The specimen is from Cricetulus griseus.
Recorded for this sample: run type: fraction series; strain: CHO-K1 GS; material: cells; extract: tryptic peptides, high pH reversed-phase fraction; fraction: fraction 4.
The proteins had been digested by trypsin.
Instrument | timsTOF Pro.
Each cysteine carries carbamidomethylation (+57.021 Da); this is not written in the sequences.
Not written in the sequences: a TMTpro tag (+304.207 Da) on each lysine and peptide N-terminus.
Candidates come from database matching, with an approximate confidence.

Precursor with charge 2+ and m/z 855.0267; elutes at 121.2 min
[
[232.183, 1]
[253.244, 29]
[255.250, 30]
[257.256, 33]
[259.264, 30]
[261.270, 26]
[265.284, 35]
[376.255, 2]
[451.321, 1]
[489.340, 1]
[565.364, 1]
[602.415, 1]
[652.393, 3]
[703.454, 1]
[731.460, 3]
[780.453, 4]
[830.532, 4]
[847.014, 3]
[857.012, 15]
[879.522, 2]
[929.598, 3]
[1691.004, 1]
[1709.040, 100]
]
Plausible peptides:
#1 ALLEVVQSGGK (confidence 90%)
Monoisotopic mass: 1708.0380 Da | Precursor mass error: +0.5 ppm | Backbone bonds with an ion: 9 of 10 | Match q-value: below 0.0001 | Precursor neutral mass: 1708.039 Da
Fragment annotation:
mz,ion
1709.040,p
830.532,b5
780.453,y5
731.460,b4
652.393,y4
929.598,b6
879.522,y6
376.255,b1
602.415,b3
565.364,y3
489.340,b2
451.321,y1